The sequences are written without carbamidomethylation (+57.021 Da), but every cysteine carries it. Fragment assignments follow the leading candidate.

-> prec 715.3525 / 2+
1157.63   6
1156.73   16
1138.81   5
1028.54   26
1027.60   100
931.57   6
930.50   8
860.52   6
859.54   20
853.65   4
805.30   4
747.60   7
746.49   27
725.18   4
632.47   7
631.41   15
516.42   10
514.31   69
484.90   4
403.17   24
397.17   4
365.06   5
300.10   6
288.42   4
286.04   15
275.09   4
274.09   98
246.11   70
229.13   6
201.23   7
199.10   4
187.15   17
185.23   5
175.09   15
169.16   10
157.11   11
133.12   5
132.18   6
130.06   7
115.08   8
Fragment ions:
ion	m/z
y1 +R	175.09
y4 +ILD	516.42
y5 +D	631.41
y6 +D	746.49
y7 +L	859.54
y8 +A	930.50
y9 +P	1027.60
y9²⁺	514.31
y10 +E	1156.73
b2 +SW	274.09
y1-H2O	157.11
y10-H2O	1138.81
a2	246.11
b3 or y3	403.17
y5 13C	632.47
y6 13C	747.60
y7 13C	860.52
y8 13C	931.57
y9 13C	1028.54
y10 13C	1157.63
Likeliest peptide: SWEPALDDILDR
How sure: secure
Calculated mass: 1428.6885 Da | Matched intensity: 81% | Cleavages seen: 8 of 11 | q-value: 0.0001 | Residues whose order the peaks leave open: S1-W2, I9-D11

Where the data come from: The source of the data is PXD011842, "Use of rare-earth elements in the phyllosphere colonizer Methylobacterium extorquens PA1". The biological source of the sample is Methylorubrum extorquens PA1. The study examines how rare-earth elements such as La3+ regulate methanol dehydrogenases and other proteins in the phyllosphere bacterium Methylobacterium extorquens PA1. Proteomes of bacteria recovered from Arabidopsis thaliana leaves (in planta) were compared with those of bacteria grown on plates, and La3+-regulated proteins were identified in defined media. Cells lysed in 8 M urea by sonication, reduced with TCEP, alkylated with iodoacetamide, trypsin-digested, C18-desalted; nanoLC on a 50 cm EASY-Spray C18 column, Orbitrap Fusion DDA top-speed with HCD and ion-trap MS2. Recorded for this sample: strain: PA1; material: bacterial cells. Digestion enzyme: trypsin. Spectra from Orbitrap Fusion, fragmentation method HCD. Fragment tolerance: 0.5 m/z.